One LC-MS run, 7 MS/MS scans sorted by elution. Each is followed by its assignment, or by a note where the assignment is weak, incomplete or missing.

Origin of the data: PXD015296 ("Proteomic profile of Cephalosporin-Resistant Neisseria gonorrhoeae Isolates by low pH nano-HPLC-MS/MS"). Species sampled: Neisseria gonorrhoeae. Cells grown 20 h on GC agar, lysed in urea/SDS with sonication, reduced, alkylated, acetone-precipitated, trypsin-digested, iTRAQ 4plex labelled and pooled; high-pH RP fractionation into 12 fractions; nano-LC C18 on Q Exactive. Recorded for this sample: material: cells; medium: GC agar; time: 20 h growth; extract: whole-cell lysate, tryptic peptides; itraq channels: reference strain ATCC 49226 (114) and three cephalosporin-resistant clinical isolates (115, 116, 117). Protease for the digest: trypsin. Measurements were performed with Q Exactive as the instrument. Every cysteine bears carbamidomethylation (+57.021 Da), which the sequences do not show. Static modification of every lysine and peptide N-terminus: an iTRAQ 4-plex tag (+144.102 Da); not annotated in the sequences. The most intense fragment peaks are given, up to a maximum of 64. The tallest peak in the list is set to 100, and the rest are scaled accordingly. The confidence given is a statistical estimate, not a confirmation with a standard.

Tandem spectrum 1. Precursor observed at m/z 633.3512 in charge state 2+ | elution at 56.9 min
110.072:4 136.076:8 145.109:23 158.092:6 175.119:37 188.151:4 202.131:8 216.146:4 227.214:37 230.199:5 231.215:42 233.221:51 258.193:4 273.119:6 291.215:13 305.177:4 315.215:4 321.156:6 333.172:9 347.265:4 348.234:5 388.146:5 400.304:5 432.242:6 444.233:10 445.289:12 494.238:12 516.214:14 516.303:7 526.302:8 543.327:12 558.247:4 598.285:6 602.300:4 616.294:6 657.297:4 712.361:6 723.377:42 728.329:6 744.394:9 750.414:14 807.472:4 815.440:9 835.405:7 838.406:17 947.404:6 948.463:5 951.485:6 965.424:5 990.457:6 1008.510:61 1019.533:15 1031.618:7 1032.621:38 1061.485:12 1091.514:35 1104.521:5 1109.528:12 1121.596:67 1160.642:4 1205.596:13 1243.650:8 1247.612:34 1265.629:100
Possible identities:
1. IGIDSNALYR (confident)
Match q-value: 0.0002
From protein: Succinate--CoA ligase [ADP-forming] subunit beta (sucC, Q5F878)
Neutral mass: 1264.688 Da
Residues whose order the peaks leave open: S5-N6, L8-Y9
Fragment matches:
110.072 4 ?
136.076 8 Y immonium
145.109 23 cleaved tag
158.092 6 y1-NH3
175.119 37 y1
188.151 4 ?
202.131 8 ?
216.146 4 ?
227.214 37 ?
230.199 5 a1
231.215 42 ?
233.221 51 ?
258.193 4 b1
273.119 6 int SNA
291.215 13 ?
305.177 4 ?
315.215 4 b2
321.156 6 y2-NH3
333.172 9 ?
347.265 4 ?
348.234 5 ?
388.146 5 int DSNA
400.304 5 a3
432.242 6 ?
444.233 10 ?
445.289 12 ?
494.238 12 ?
516.214 14 ?
516.303 7 ?
526.302 8 ?
543.327 12 b4
558.247 4 ?
598.285 6 ?
602.300 4 ?
616.294 6 ?
657.297 4 ?
712.361 6 ?
723.377 42 y6
728.329 6 ?
744.394 9 b6
750.414 14 ?
807.472 4 ?
815.440 9 b7
835.405 7 ?
838.406 17 y7
947.404 6 ?
948.463 5 ?
951.485 6 y8
965.424 5 ?
990.457 6 ?
1008.510 61 y9
1019.533 15 ?
1031.618 7 ?
1032.621 38 ?
1061.485 12 ?
1091.514 35 ?
1104.521 5 ?
1109.528 12 ?
1121.596 67 ?
1160.642 4 ?
1205.596 13 ?
1243.650 8 ?
1247.612 34 ?
1265.629 100 ?

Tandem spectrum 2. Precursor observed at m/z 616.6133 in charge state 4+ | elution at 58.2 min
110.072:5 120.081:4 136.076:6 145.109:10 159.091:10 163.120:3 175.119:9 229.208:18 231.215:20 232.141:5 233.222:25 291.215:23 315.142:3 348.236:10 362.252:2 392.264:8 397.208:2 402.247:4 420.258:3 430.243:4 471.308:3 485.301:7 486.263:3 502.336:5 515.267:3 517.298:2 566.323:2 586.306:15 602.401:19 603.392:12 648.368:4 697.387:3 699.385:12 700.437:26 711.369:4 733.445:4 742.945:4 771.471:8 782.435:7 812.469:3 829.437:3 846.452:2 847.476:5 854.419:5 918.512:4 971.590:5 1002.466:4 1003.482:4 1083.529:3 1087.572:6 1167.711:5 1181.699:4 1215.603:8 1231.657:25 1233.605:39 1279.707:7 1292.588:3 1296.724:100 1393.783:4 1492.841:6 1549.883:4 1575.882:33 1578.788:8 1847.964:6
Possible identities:
1. RHESGVVKDPVTVAPTTLIR (confident)
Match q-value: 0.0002
Neutral mass: 2462.424 Da
Residues whose order the peaks leave open: R1-G5, V6-K8, T12-V13, P15-T16, T17-I19
Fragment matches:
110.072 5 H immonium
120.081 4 ?
136.076 6 ?
145.109 10 cleaved tag
159.091 10 ?
163.120 3 ?
175.119 9 y1
229.208 18 ?
231.215 20 ?
232.141 5 ?
233.222 25 ?
291.215 23 ?
315.142 3 ?
348.236 10 ?
362.252 2 ?
392.264 8 ?
397.208 2 b6-NH3++
402.247 4 ?
420.258 3 b2-H2O
430.243 4 ?
471.308 3 ?
485.301 7 ?
486.263 3 ?
502.336 5 y4
515.267 3 ?
517.298 2 ?
566.323 2 ?
586.306 15 ?
602.401 19 ?
603.392 12 ?
648.368 4 ?
697.387 3 b10++
699.385 12 ?
700.437 26 y6
711.369 4 b5
733.445 4 ?
742.945 4 ?
771.471 8 y7
782.435 7 ?
812.469 3 ?
829.437 3 ?
846.452 2 ?
847.476 5 ?
854.419 5 ?
918.512 4 ?
971.590 5 y9
1002.466 4 ?
1003.482 4 ?
1083.529 3 ?
1087.572 6 ?
1167.711 5 y11
1181.699 4 b8
1215.603 8 ?
1231.657 25 ?
1233.605 39 ?
1279.707 7 b9-NH3
1292.588 3 ?
1296.724 100 b9
1393.783 4 b10
1492.841 6 b11
1549.883 4 ?
1575.882 33 b12-H2O
1578.788 8 ?
1847.964 6 ?

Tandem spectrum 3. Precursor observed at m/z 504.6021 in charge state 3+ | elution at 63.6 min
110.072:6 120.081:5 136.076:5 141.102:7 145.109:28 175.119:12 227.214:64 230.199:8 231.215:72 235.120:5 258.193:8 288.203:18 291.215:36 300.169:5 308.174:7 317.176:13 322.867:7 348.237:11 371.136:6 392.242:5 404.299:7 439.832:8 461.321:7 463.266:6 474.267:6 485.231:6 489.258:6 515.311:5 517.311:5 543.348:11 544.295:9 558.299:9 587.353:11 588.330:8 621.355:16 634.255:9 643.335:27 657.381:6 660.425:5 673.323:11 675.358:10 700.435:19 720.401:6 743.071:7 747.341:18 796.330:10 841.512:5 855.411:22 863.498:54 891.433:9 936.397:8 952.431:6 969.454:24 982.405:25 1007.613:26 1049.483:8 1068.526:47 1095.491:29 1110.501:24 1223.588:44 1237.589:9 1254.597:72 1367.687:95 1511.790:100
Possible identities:
1. LAITMPESM(ox)SK (doubtful)
2. LAITM(ox)PESMSK (doubtful)
The site of the modification is ambiguous.
Neutral mass: 1510.784 Da
Fragment matches, assuming the first:
110.072 6 ?
120.081 5 ?
136.076 5 ?
141.102 7 ?
145.109 28 cleaved tag
175.119 12 ?
227.214 64 ?
230.199 8 a1
231.215 72 ?
235.120 5 ?
258.193 8 b1
288.203 18 ?
291.215 36 y1
300.169 5 ?
308.174 7 ?
317.176 13 ?
322.867 7 ?
348.237 11 ?
371.136 6 ?
392.242 5 ?
404.299 7 ?
439.832 8 ?
461.321 7 ?
463.266 6 ?
474.267 6 ?
485.231 6 y7++
489.258 6 ?
515.311 5 ?
517.311 5 ?
543.348 11 ?
544.295 9 ?
558.299 9 ?
587.353 11 ?
588.330 8 ?
621.355 16 ?
634.255 9 ?
643.335 27 ?
657.381 6 ?
660.425 5 ?
673.323 11 ?
675.358 10 ?
700.435 19 ?
720.401 6 ?
743.071 7 ?
747.341 18 ?
796.330 10 ?
841.512 5 ?
855.411 22 ?
863.498 54 ?
891.433 9 ?
936.397 8 ?
952.431 6 y7-NH3
969.454 24 y7
982.405 25 ?
1007.613 26 ?
1049.483 8 ?
1068.526 47 ?
1095.491 29 ?
1110.501 24 ?
1223.588 44 ?
1237.589 9 y10-NH3
1254.597 72 y10
1367.687 95 ?
1511.790 100 ?

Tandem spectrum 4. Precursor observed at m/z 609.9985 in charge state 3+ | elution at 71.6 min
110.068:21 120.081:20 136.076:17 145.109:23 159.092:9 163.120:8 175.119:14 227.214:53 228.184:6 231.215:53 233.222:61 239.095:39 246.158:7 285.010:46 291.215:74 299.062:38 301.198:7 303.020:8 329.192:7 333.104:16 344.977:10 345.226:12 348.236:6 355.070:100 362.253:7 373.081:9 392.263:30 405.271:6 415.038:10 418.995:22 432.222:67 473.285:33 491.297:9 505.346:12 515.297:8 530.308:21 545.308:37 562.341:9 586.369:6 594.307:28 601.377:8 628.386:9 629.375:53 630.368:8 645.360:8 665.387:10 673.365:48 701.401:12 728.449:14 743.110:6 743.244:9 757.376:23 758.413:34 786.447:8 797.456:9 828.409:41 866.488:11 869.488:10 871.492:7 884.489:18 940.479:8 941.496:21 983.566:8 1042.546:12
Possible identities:
1. TADIQLTLAYGAHGPR (confident)
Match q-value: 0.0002
Neutral mass: 1826.974 Da
Residues whose order the peaks leave open: A2-D3, G11-H13, G14-P15
Fragment matches:
110.068 21 ?
120.081 20 ?
136.076 17 Y immonium
145.109 23 cleaved tag
159.092 9 ?
163.120 8 ?
175.119 14 y1
227.214 53 ?
228.184 6 ?
231.215 53 ?
233.222 61 ?
239.095 39 ?
246.158 7 b1
285.010 46 ?
291.215 74 ?
299.062 38 ?
301.198 7 ?
303.020 8 ?
329.192 7 y3
333.104 16 ?
344.977 10 ?
345.226 12 ?
348.236 6 ?
355.070 100 ?
362.253 7 ?
373.081 9 ?
392.263 30 ?
405.271 6 ?
415.038 10 ?
418.995 22 ?
432.222 67 b3
473.285 33 ?
491.297 9 ?
505.346 12 ?
515.297 8 ?
530.308 21 ?
545.308 37 b4
562.341 9 ?
586.369 6 ?
594.307 28 y6
601.377 8 ?
628.386 9 ?
629.375 53 ?
630.368 8 ?
645.360 8 ?
665.387 10 ?
673.365 48 b5
701.401 12 ?
728.449 14 ?
743.110 6 ?
743.244 9 ?
757.376 23 y7
758.413 34 ?
786.447 8 b6
797.456 9 ?
828.409 41 y8
866.488 11 ?
869.488 10 b7-H2O
871.492 7 ?
884.489 18 ?
940.479 8 ?
941.496 21 y9
983.566 8 b8-NH3
1042.546 12 y10

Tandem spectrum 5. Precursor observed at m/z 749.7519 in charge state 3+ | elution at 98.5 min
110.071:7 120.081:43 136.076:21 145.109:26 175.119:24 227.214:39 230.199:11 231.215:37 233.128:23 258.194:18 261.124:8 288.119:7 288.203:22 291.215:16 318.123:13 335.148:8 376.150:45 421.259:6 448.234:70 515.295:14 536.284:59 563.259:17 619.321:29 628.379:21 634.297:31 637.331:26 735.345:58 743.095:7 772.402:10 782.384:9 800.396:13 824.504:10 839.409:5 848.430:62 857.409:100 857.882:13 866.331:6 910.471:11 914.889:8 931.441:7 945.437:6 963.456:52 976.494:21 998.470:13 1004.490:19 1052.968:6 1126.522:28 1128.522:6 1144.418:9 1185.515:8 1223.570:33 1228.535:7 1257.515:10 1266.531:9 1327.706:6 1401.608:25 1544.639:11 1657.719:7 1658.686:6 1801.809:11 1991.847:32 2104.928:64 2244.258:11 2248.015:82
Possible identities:
1. AGLELPVLEASIGHDVVDIR (fairly confident)
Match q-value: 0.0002
From protein: Citrate synthase (gltA, A0A1D3I821)
Neutral mass: 2246.234 Da
Residues whose order the peaks leave open: A1-E4, P6-V7, L8-I12, G13-D18
Fragment matches:
110.071 7 H immonium
120.081 43 ?
136.076 21 ?
145.109 26 cleaved tag
175.119 24 y1
227.214 39 ?
230.199 11 ?
231.215 37 ?
233.128 23 ?
258.194 18 ?
261.124 8 ?
288.119 7 ?
288.203 22 y2
291.215 16 ?
318.123 13 ?
335.148 8 ?
376.150 45 ?
421.259 6 ?
448.234 70 ?
515.295 14 b4
536.284 59 ?
563.259 17 ?
619.321 29 ?
628.379 21 b5
634.297 31 ?
637.331 26 ?
735.345 58 ?
743.095 7 ?
772.402 10 ?
782.384 9 ?
800.396 13 ?
824.504 10 b7
839.409 5 ?
848.430 62 ?
857.409 100 ?
857.882 13 ?
866.331 6 ?
910.471 11 y8
914.889 8 ?
931.441 7 ?
945.437 6 ?
963.456 52 ?
976.494 21 ?
998.470 13 ?
1004.490 19 ?
1052.968 6 ?
1126.522 28 ?
1128.522 6 ?
1144.418 9 ?
1185.515 8 ?
1223.570 33 ?
1228.535 7 ?
1257.515 10 ?
1266.531 9 ?
1327.706 6 ?
1401.608 25 ?
1544.639 11 ?
1657.719 7 ?
1658.686 6 ?
1801.809 11 ?
1991.847 32 ?
2104.928 64 ?
2244.258 11 ?
2248.015 82 ?

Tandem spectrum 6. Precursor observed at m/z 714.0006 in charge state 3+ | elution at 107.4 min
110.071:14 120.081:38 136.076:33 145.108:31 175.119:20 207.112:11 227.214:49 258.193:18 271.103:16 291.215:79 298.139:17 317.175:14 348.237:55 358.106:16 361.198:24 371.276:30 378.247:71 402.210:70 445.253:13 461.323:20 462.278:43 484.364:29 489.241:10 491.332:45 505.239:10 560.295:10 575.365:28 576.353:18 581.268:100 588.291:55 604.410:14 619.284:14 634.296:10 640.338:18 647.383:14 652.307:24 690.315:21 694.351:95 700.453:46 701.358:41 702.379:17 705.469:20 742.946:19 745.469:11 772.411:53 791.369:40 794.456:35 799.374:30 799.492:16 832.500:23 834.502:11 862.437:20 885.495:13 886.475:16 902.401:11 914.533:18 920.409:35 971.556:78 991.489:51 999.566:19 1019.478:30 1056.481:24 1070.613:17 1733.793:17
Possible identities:
1. DTGSFFAADVAVFNPWHD (fairly confident)
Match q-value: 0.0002
From protein: Toxin FitB (fitB, Q5F882)
Neutral mass: 2138.980 Da
Residues whose order the peaks leave open: D1-S4, A7-D9, V10-W16, H17-D18
Fragment matches:
110.071 14 H immonium
120.081 38 F immonium
136.076 33 ?
145.108 31 cleaved tag
175.119 20 ?
207.112 11 ?
227.214 49 ?
258.193 18 ?
271.103 16 y2
291.215 79 ?
298.139 17 ?
317.175 14 ?
348.237 55 ?
358.106 16 ?
361.198 24 ?
371.276 30 ?
378.247 71 ?
402.210 70 ?
445.253 13 ?
461.323 20 ?
462.278 43 ?
484.364 29 ?
489.241 10 ?
491.332 45 ?
505.239 10 b4
560.295 10 ?
575.365 28 ?
576.353 18 ?
581.268 100 ?
588.291 55 ?
604.410 14 ?
619.284 14 ?
634.296 10 b5-H2O
640.338 18 ?
647.383 14 ?
652.307 24 b5
690.315 21 ?
694.351 95 ?
700.453 46 ?
701.358 41 ?
702.379 17 ?
705.469 20 ?
742.946 19 ?
745.469 11 ?
772.411 53 ?
791.369 40 ?
794.456 35 ?
799.374 30 b6
799.492 16 ?
832.500 23 ?
834.502 11 ?
862.437 20 ?
885.495 13 ?
886.475 16 ?
902.401 11 ?
914.533 18 ?
920.409 35 ?
971.556 78 ?
991.489 51 ?
999.566 19 ?
1019.478 30 ?
1056.481 24 b9
1070.613 17 ?
1733.793 17 ?
Likely co-fragmented peptide: LIITDVDGVAYETLISK (3+, m/z 713.41): 291.215 = y1, 371.276 = b2, 378.247 = y2, 484.364 = b3, 491.332 = y3, 705.469 = y5, 834.502 = y6, 914.533 = b7, 971.556 = b8

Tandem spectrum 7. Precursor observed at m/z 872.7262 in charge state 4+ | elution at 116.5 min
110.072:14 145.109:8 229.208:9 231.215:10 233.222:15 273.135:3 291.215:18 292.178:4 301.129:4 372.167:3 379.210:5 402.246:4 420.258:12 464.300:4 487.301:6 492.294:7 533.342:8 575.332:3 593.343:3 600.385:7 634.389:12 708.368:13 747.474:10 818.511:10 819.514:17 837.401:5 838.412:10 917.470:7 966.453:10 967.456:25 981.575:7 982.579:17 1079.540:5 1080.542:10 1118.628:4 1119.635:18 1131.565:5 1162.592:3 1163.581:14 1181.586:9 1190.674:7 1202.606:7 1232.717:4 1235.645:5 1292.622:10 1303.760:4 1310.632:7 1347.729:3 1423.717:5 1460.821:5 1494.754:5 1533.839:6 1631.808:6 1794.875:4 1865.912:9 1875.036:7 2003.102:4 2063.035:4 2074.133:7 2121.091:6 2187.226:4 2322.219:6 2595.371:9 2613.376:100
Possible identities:
1. TGIAISDDVDAVLAQSDVLIDFTRPEPTLK (fairly confident)
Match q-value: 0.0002
From protein: 4-hydroxy-tetrahydrodipicolinate reductase (dapB, Q5F5Y7)
Neutral mass: 3486.876 Da
Residues whose order the peaks leave open: T1-A4, S6-D8, V9-D10, S16-L19, F22-L29
Fragment matches:
110.072 14 ?
145.109 8 cleaved tag
229.208 9 ?
231.215 10 ?
233.222 15 ?
273.135 3 ?
291.215 18 y1
292.178 4 ?
301.129 4 ?
372.167 3 ?
379.210 5 ?
402.246 4 ?
420.258 12 ?
464.300 4 ?
487.301 6 b4
492.294 7 ?
533.342 8 ?
575.332 3 ?
593.343 3 ?
600.385 7 b5
634.389 12 ?
708.368 13 ?
747.474 10 ?
818.511 10 ?
819.514 17 ?
837.401 5 ?
838.412 10 ?
917.470 7 b8
966.453 10 ?
967.456 25 ?
981.575 7 ?
982.579 17 ?
1079.540 5 ?
1080.542 10 ?
1118.628 4 ?
1119.635 18 ?
1131.565 5 b10
1162.592 3 ?
1163.581 14 ?
1181.586 9 ?
1190.674 7 ?
1202.606 7 b11
1232.717 4 y9
1235.645 5 ?
1292.622 10 ?
1303.760 4 ?
1310.632 7 ?
1347.729 3 y10
1423.717 5 ?
1460.821 5 y11
1494.754 5 ?
1533.839 6 ?
1631.808 6 ?
1794.875 4 ?
1865.912 9 ?
1875.036 7 y15
2003.102 4 y16
2063.035 4 ?
2074.133 7 y17
2121.091 6 ?
2187.226 4 y18
2322.219 6 ?
2595.371 9 ?
2613.376 100 ?
Likely co-fragmented peptide: FSITDEEITELAHYALTIEK (3+, m/z 871.13): 379.210 = b2, 420.258 = y2, 492.294 = b3, 533.342 = y3, 593.343 = b4, 634.389 = y4, 708.368 = b5, 747.474 = y5, 818.511 = y6, 966.453 = b7, 981.575 = y7, 1079.540 = b8, 1118.628 = y8